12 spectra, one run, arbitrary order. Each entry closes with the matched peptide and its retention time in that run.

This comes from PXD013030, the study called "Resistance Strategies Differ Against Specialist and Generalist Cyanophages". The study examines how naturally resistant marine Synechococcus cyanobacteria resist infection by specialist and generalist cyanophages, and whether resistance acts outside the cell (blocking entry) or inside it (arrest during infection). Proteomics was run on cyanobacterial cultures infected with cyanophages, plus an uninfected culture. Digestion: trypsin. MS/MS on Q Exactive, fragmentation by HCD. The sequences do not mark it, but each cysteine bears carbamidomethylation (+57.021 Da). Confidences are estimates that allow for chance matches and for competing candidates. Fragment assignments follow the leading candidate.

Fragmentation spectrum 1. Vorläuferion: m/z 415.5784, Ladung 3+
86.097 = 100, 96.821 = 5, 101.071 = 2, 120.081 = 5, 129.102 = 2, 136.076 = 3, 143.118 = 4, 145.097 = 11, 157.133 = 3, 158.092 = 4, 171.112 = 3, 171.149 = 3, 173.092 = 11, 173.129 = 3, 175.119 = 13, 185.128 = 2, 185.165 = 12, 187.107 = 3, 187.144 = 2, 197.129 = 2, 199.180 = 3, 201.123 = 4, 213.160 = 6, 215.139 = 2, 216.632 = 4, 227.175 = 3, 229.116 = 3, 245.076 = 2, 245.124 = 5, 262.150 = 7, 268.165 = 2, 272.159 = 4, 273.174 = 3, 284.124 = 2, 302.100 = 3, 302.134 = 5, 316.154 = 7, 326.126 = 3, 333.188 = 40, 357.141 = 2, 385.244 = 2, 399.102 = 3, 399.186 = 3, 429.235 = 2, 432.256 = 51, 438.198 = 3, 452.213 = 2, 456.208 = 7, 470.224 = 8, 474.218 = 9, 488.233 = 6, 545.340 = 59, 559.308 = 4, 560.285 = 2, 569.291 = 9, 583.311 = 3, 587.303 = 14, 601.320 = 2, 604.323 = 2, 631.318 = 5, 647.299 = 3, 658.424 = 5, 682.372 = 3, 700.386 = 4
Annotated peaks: 86.097: imm L/I | 143.118: int(AV-CO) | 145.097: a2 | 158.092: y1-NH3 | 171.112: int(AV) | 173.092: b2 | 175.119: y1 | 185.165: int(LV-CO) | 187.107: int(VS) | 199.180: int(LI-CO) | 201.123: int(DL-CO) | 213.160: int(LV) | 216.632: y4++ | 227.175: int(LI) | 229.116: int(DL) | 245.124: y2-NH3 | 262.150: y2 | 272.159: b3 | 273.174: y5++ | 284.124: int(VSD-H2O) | 302.134: int(VSD) | 333.188: y3 | 429.235: int(SDLI) | 432.256: y4 | 456.208: b5-H2O | 474.218: b5 | 545.340: y5 | 559.308: a6 | 569.291: b6-H2O | 587.303: b6 | 658.424: y6 | 682.372: b7-H2O | 700.386: b7
Interpretation: TAVSDLILVASR
Confidence: near certain, 99%
Recorded at 181.4 min

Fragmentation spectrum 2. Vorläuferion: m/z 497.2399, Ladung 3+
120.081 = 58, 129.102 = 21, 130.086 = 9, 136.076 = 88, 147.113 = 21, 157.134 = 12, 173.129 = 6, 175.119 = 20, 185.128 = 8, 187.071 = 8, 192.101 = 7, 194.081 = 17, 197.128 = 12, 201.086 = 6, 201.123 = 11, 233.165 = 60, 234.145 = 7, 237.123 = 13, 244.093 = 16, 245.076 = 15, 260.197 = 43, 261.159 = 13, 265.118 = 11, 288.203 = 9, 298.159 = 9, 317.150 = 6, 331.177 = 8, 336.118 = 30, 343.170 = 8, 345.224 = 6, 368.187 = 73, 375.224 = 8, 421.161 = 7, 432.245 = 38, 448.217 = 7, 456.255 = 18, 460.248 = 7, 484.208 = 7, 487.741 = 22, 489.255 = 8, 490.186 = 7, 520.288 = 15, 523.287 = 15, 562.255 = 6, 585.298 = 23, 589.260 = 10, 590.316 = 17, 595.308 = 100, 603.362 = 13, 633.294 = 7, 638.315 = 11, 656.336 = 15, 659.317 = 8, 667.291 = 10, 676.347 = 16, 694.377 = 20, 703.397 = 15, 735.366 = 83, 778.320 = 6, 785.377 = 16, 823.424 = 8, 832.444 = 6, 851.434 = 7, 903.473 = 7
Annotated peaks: 129.102: y1-H2O | 130.086: y1-NH3 | 136.076: imm Y | 147.113: y1 | 237.123: a2 | 260.197: y2 | 265.118: b2 | 298.159: y5++ | 336.118: int(YGD) | 375.224: y3 | 432.245: y4 | 595.308: y5 | 667.291: b6 | 694.377: y6 | 778.320: b7-H2O | 823.424: y7
Interpretation: YTSSLDEVYGDLK
Confidence: near certain, 99%
Recorded at 152.2 min

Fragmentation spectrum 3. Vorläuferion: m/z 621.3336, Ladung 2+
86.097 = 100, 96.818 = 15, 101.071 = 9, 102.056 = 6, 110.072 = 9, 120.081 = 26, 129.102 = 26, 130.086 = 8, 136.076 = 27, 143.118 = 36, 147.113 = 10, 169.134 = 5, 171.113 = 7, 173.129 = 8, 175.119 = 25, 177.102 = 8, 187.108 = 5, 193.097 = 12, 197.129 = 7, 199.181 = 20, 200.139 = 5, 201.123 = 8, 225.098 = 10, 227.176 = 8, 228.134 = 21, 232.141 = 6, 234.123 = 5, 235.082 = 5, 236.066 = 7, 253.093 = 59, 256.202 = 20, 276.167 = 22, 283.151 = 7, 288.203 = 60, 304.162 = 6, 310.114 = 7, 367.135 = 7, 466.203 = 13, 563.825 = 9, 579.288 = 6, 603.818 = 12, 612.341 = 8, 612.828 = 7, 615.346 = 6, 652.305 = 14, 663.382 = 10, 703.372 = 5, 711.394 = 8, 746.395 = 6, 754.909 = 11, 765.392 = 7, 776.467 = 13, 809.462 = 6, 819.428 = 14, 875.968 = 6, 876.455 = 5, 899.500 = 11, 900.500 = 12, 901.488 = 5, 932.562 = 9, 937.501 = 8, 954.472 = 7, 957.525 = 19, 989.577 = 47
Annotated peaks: 86.097: imm L/I | 110.072: imm H | 120.081: imm F | 175.119: y1 | 225.098: a2 | 235.082: b2-H2O | 253.093: b2 | 288.203: y2 | 310.114: b3 | 367.135: b4 | 466.203: b5 | 563.825: y10++ | 579.288: b6 | 663.382: y5 | 776.467: y6 | 932.562: y8 | 954.472: b9 | 989.577: y9
Interpretation: DHGGVIFIDLR
Confidence: near certain, 99%
Recorded at 159.5 min

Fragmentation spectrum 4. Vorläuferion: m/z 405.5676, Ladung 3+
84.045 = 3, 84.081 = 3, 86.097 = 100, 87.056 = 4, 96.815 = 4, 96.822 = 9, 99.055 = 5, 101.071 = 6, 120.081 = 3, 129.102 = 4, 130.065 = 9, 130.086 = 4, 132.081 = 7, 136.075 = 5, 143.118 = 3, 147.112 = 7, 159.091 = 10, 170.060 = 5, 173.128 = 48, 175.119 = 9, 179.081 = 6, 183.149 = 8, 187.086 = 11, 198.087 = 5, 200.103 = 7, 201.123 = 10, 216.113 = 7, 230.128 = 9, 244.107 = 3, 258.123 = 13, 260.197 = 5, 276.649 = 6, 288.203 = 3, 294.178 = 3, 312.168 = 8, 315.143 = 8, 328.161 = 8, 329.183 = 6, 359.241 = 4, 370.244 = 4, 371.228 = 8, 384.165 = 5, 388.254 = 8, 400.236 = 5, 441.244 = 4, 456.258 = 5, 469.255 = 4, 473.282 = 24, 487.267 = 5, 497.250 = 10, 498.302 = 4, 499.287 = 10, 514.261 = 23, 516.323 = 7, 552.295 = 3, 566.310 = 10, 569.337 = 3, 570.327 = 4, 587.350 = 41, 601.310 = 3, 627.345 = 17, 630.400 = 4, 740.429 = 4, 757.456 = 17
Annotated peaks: 84.045: imm Q-NH3 | 84.081: imm K-NH3 | 86.097: imm L/I | 101.071: imm Q | 129.102: y1-H2O | 130.086: y1-NH3 | 147.112: y1 | 159.091: imm W | 173.128: a2 | 200.103: int(AQ) | 201.123: b2 | 216.113: int(WG-CO) | 230.128: int(AW-CO) | 244.107: int(WG) | 258.123: int(AW) | 260.197: y2 | 294.178: y5++ | 315.143: int(AWG) | 328.161: int(AQQ) | 370.244: y3-H2O | 371.228: y3-NH3 | 388.254: y3 | 441.244: int(IAQQ) | 497.250: b5-H2O | 498.302: y4-H2O | 499.287: y4-NH3 | 570.327: y5-NH3 | 587.350: y5 | 740.429: y7-NH3 | 757.456: y7
Interpretation: SIAWGIAQQLK
Confidence: near certain, 99%
Recorded at 159.4 min

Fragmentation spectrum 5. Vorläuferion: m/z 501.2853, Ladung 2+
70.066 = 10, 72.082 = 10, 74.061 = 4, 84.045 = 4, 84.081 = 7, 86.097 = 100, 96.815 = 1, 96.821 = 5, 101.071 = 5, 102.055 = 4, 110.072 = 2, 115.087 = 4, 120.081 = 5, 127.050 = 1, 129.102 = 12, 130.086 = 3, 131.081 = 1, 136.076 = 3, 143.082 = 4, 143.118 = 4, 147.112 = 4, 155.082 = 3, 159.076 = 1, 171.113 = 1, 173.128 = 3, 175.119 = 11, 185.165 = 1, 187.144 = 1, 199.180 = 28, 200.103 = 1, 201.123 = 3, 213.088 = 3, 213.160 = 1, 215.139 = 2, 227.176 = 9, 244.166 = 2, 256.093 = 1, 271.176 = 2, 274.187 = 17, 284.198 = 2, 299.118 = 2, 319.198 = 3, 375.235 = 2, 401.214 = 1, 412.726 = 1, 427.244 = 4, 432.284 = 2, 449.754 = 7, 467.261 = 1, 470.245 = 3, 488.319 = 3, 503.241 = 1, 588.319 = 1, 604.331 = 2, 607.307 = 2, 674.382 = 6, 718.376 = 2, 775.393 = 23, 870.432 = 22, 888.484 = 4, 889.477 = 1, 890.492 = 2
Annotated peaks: 74.061: imm T | 84.081: imm K-NH3 | 86.097: imm L/I | 129.102: y1-H2O | 130.086: y1-NH3 | 143.118: int(LG-CO) | 147.112: y1 | 171.113: int(LG) | 187.144: int(LT-CO) | 199.180: a2 | 201.123: y2-NH3 | 215.139: int(LT) | 227.176: b2 | 284.198: b3 | 319.198: y3 | 432.284: y4 | 604.331: y6 | 718.376: y7 | 775.393: y8 | 888.484: y9
Interpretation: ILGNGDLTAK
Confidence: near certain, 99%
Recorded at 80.4 min

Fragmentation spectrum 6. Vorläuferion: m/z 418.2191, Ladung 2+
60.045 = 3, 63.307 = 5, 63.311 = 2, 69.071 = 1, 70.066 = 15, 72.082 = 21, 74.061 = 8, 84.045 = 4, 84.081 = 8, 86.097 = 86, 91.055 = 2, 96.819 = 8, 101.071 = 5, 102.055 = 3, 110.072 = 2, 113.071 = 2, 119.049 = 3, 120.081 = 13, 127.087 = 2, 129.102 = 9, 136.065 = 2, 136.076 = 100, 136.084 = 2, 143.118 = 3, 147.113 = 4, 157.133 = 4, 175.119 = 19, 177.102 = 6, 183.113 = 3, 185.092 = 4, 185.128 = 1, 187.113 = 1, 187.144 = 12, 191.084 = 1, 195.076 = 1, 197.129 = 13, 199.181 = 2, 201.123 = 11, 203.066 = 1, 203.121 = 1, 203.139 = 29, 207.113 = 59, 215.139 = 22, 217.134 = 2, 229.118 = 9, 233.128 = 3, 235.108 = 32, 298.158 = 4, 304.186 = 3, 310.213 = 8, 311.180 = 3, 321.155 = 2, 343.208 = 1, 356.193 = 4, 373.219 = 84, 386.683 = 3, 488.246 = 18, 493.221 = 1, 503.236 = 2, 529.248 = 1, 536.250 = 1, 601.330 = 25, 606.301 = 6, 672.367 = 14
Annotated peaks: 70.066: imm P | 74.061: imm T | 86.097: imm L/I | 136.076: imm Y | 157.133: int(AI-CO) | 175.119: y1 | 185.128: int(AI) | 201.123: int(ID-CO) | 207.113: a2 | 229.118: int(ID) | 235.108: b2 | 356.193: y3-NH3 | 373.219: y3 | 488.246: y4 | 601.330: y5 | 672.367: y6
Interpretation: YAIDPTR
Confidence: near certain, 99%
Recorded at 69.0 min

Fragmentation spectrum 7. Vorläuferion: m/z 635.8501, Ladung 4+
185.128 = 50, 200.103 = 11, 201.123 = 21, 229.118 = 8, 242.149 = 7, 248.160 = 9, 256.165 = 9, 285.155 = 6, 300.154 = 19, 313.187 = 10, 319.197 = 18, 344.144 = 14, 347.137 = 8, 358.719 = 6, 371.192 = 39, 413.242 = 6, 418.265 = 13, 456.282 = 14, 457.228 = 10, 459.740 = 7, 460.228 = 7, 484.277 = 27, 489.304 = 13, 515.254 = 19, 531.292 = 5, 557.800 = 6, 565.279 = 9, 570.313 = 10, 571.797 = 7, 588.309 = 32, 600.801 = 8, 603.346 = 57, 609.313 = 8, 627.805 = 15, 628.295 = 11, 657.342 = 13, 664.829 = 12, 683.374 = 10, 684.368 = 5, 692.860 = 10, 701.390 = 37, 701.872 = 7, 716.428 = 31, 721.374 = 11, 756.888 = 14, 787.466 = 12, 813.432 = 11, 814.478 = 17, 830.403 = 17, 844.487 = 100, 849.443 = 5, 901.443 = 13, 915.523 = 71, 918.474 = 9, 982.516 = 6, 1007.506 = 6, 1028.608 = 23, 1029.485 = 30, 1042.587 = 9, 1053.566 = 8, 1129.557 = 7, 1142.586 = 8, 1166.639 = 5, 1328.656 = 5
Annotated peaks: 185.128: b2 | 200.103: int(AQ) | 201.123: y4-NH3++ | 229.118: int(DL) | 242.149: int(QL) | 248.160: y2 | 256.165: b3 | 285.155: int(NAV) | 300.154: int(IAD) | 313.187: int(PSK) | 319.197: y3 | 347.137: int(M(ox)AQ) | 358.719: y7++ | 371.192: b4 | 413.242: int(IADL) | 418.265: y4 | 456.282: a5 | 484.277: b5 | 489.304: y5 | 603.346: y6 | 657.342: b12++ | 683.374: int(PSKEQL) | 692.860: b13++ | 716.428: y7 | 756.888: b14++ | 787.466: y8 | 813.432: b15++ | 844.487: y9 | 915.523: y10 | 1028.608: y11 | 1166.639: b11
Interpretation: AIADLPSKEQLM(ox)AQIAGAINAVATK
Confidence: near certain, 99%
Recorded at 225.4 min

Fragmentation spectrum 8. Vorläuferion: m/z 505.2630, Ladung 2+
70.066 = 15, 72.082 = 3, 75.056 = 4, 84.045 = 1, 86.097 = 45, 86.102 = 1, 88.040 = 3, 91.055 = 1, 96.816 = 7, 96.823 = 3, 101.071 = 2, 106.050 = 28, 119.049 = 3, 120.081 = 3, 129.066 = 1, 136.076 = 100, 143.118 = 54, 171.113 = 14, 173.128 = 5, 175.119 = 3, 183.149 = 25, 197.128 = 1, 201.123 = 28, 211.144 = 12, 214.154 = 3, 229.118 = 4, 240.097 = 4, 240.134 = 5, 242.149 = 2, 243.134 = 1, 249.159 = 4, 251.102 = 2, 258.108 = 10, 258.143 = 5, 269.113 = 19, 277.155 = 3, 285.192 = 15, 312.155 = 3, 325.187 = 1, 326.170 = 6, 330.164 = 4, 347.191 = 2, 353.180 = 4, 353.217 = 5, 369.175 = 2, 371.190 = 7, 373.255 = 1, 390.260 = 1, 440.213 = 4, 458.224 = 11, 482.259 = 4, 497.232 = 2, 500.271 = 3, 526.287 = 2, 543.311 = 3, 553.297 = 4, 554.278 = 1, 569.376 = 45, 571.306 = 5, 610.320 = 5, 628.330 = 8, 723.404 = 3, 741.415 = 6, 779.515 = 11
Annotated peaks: 84.045: imm E-H2O | 86.097: imm L/I | 88.040: y1-H2O | 101.071: imm Q | 106.050: y1 | 136.076: imm Y | 143.118: a2 | 171.113: b2 | 173.128: int(IS-CO) | 201.123: int(IS) | 214.154: int(QI-CO) | 240.097: int(EQ-H2O) | 240.134: b3-H2O | 242.149: int(QI) | 243.134: int(LE) | 249.159: int(IY-CO) | 251.102: y2-H2O | 258.108: int(EQ) | 258.143: b3 | 269.113: y2 | 277.155: int(IY) | 312.155: int(SLE-H2O) | 330.164: int(SLE) | 353.180: int(LEQ-H2O) | 353.217: b4-H2O | 371.190: int(LEQ) | 458.224: int(SLEQ) | 482.259: b5-H2O | 500.271: b5 | 610.320: b6-H2O | 628.330: b6 | 723.404: b7-H2O | 741.415: b7
Interpretation: GISLEQIYS
Confidence: near certain, 99%
Probably mixed in: DLPIPVVVR (2+), giving 175.119: y1 | 229.118: b2 | 326.170: b3 | 373.255: y3 | 569.376: y5 | 779.515: y7
Recorded at 160.2 min

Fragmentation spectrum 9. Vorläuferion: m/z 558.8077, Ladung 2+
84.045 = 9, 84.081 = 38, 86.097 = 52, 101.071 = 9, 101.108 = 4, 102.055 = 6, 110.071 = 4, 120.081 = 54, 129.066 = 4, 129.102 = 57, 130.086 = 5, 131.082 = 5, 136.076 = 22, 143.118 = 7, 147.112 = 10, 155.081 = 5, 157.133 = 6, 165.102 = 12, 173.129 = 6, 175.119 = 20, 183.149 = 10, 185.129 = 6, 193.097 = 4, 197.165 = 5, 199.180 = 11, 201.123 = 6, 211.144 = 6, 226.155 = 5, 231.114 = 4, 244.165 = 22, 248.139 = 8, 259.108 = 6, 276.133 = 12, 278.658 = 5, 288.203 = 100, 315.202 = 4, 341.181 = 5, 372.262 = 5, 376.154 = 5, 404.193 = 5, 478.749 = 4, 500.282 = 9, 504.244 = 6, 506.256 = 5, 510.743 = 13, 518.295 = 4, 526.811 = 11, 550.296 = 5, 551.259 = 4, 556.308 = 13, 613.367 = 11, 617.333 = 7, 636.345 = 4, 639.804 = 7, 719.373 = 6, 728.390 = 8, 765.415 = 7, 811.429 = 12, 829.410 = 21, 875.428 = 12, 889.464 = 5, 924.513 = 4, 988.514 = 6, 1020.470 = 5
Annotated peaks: 84.081: imm K-NH3 | 86.097: imm L/I | 101.108: a1 | 175.119: y1 | 288.203: y2 | 376.154: int(IM(ox)D) | 500.282: y4 | 504.244: b4 | 526.811: parent-CH4SO++ | 550.296: parent-NH3++ | 613.367: y5 | 617.333: b5 | 728.390: y6 | 765.415: b7-CH4SO | 811.429: y7-CH4SO | 829.410: b7 | 875.428: y7 | 924.513: y8-CH4SO | 988.514: y8
Interpretation: KIM(ox)DLPDLR
Confidence: near certain, 99%
Recorded at 103.6 min

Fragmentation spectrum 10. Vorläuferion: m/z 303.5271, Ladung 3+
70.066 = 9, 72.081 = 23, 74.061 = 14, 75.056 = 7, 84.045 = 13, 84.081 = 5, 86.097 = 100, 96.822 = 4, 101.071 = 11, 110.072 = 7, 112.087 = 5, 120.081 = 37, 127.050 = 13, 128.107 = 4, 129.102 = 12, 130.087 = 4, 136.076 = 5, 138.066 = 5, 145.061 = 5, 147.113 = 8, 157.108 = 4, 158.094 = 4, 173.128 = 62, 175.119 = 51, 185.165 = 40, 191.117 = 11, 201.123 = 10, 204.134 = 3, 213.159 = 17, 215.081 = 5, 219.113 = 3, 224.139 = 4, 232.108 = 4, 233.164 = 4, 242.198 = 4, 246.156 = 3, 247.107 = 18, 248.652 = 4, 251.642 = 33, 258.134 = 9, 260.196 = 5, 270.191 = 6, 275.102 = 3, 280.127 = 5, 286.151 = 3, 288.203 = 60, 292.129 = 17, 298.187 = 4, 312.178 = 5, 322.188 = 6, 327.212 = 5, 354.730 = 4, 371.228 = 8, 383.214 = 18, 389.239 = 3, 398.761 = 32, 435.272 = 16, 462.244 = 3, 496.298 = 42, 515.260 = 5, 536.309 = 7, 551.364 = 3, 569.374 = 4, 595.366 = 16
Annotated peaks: 72.081: imm V | 74.061: a1 | 86.097: imm L/I | 110.072: imm H | 112.087: imm R-NH3 | 157.108: y1-H2O | 158.094: y1-NH3 | 173.128: a2 | 175.119: y1 | 185.165: int(VI-CO) | 201.123: b2 | 213.159: int(VI) | 248.652: y4++ | 298.187: y5++ | 312.178: y2 | 322.188: int(IAH) | 354.730: y6++ | 383.214: y3 | 496.298: y4 | 595.366: y5
Interpretation: TVIVIAHR
Confidence: near certain, 99%
Recorded at 66.4 min

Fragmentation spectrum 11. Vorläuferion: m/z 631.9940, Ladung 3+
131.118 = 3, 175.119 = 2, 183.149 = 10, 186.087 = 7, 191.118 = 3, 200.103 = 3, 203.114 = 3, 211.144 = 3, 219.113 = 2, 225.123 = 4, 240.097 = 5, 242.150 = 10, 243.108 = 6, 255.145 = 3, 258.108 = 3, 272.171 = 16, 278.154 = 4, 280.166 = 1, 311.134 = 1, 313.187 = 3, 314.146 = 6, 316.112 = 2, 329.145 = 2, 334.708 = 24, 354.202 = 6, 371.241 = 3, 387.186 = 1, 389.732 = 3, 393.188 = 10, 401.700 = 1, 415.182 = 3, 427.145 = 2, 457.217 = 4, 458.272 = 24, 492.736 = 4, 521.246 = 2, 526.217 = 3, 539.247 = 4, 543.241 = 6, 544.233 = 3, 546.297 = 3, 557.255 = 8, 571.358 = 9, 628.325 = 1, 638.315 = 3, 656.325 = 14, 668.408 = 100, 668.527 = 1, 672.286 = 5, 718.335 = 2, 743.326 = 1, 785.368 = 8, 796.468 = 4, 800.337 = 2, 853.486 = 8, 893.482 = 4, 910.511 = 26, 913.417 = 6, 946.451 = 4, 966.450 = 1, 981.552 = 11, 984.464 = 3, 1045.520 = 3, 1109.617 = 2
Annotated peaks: 175.119: y1 | 183.149: int(PI-CO) | 186.087: int(GQ) | 200.103: int(QA) | 211.144: int(PI) | 225.123: b2-NH3 | 240.097: int(EQ-H2O) | 242.150: b2 | 243.108: int(GGQ) | 255.145: y2-NH3 | 258.108: int(EQ) | 272.171: y2 | 311.134: int(QAE-H2O) | 313.187: b3 | 314.146: int(QAGG) | 316.112: int(AED) | 329.145: int(QAE) | 334.708: y6++ | 371.241: y3 | 389.732: y7-H2O++ | 415.182: int(AEDV) | 458.272: y4 | 539.247: b5-H2O | 546.297: y11-H2O++ | 557.255: b5 | 571.358: y5 | 638.315: b6-H2O | 656.325: b6 | 668.408: y6 | 785.368: b7 | 796.468: y7 | 853.486: y8 | 893.482: y9-NH3 | 910.511: y9 | 966.450: b9-H2O | 981.552: y10 | 984.464: b9 | 1109.617: y11
Interpretation: IQAEDVEQAGGQPISVPR
Confidence: near certain, 99%
Recorded at 124.7 min

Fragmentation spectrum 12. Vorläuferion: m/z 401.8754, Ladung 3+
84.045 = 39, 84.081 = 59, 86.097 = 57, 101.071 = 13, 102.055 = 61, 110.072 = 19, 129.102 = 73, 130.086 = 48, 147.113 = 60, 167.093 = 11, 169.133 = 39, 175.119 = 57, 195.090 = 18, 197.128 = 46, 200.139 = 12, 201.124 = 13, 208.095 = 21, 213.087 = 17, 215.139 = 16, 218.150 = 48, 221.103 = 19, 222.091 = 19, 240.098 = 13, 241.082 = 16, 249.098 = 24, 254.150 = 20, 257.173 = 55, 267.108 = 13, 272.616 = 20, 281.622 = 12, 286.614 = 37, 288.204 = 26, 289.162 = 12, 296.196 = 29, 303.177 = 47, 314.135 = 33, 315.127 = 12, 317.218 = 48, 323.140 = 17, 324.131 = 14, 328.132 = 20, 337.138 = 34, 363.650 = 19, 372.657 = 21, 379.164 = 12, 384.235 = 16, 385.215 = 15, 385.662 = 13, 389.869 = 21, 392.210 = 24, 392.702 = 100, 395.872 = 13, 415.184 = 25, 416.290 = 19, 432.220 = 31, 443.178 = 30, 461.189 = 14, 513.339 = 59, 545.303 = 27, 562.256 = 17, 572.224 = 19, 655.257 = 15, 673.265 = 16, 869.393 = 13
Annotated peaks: 84.045: imm E-H2O | 84.081: imm K-NH3 | 102.055: a1 | 110.072: imm H | 129.102: y1-H2O | 130.086: y1-NH3 | 147.113: y1 | 200.139: y2-H2O | 201.124: y2-NH3 | 218.150: y2 | 222.091: b4-H2O++ | 249.098: b2-H2O | 257.173: y5++ | 267.108: b2 | 286.614: b5-H2O++ | 296.196: int(PVV) | 317.218: y3 | 324.131: b3 | 337.138: b6-H2O++ | 385.662: b7-H2O++ | 395.872: parent-H2O+++ | 416.290: y4 | 443.178: b4-H2O | 461.189: b4 | 513.339: y5 | 572.224: b5-H2O | 673.265: b6-H2O | 869.393: b8-H2O
Interpretation: EHGHETPVVAK
Confidence: near certain, 99%
Recorded at 43.5 min